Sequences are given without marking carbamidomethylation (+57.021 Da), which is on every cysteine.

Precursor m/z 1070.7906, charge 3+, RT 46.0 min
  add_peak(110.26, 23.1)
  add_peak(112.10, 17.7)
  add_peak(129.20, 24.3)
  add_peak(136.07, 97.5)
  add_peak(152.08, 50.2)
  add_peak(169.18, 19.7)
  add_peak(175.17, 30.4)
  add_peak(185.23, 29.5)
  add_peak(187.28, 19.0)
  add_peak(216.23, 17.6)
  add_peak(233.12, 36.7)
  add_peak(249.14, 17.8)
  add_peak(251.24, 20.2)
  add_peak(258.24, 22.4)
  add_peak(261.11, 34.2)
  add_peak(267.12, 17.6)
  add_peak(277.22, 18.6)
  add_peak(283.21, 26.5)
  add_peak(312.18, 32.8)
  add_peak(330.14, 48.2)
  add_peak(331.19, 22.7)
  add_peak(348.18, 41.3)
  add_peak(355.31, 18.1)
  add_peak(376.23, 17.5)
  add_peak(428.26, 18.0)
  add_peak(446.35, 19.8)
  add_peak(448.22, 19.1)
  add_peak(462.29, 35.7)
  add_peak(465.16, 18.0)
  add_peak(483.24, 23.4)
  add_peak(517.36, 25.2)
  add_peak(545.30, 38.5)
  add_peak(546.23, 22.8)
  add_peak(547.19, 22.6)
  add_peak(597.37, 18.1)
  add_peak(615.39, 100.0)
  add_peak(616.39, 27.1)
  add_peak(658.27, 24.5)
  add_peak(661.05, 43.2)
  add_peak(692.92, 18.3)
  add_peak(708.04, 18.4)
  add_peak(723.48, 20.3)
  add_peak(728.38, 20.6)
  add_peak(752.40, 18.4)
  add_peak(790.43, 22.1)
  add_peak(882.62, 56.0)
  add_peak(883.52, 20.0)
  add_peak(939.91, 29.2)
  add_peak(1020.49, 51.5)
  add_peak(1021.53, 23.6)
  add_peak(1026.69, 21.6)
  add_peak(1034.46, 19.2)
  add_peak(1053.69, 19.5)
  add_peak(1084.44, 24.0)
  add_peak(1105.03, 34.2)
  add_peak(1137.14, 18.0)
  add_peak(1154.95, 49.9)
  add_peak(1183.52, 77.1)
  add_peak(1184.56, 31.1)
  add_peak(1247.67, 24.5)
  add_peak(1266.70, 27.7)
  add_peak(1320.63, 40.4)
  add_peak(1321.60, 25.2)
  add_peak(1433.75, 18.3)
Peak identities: no ion series assigned
First choice: unidentified

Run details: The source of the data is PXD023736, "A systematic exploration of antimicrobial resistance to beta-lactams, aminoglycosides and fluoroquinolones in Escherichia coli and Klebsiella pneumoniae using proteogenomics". The sample was taken from Escherichia coli. Overnight Mueller-Hinton II broth cultures pelleted; lysis in deoxycholate buffer with heat and sonication, reduction, alkylation, acetone precipitation, trypsin digestion; nano-LC C18 90-min gradient, Orbitrap Fusion Lumos DDA, HCD with ion trap MS/MS. The sample: material: cell pellet; medium: Mueller-Hinton II broth; time: overnight culture. Peptides were produced with trypsin as the protease. MS instrument: Orbitrap Fusion Lumos | fragmentation: HCD. Low-resolution MS/MS; allow 0.5 m/z on fragment masses.